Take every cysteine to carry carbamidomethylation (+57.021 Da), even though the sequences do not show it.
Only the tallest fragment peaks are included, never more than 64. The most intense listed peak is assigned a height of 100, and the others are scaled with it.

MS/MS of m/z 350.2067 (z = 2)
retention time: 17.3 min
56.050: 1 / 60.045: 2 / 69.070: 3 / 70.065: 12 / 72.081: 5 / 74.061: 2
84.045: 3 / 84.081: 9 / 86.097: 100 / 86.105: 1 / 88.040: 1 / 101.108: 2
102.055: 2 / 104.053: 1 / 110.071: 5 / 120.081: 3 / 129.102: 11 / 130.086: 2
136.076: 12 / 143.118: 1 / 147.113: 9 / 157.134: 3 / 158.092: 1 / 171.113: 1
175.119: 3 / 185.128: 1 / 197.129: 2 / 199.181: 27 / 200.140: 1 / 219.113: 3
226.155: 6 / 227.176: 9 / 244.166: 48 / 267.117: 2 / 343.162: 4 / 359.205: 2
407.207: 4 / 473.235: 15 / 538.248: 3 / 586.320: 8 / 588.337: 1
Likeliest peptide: ILGGDPK, probability 95%
PTMs: none; Theoretical neutral mass: 698.3963 Da; Share of listed intensity explained: 80%; Cleavages seen: 4 of 6; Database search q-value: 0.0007; Species: Mus musculus; Stretches of unproven order: G3-D5
Fragment matches: y1 = 147.113; y2 = 244.166; y5 = 473.235; y6 = 586.320; b2 = 227.176; y1-H2O = 129.102; y1-NH3 = 130.086; y2-H2O = 226.155; a2 = 199.181; internal LG-CO = 143.118; internal LG = 171.113; internal LGGD = 343.162; immonium P = 70.065; immonium K-NH3 = 84.081; immonium L/I = 86.097; immonium D = 88.040; immonium K = 101.108

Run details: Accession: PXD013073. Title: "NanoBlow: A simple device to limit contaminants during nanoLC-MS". The specimen is from Mus musculus. The sample was digested using trypsin. Mass spectrometer Q Exactive, fragmentation HCD.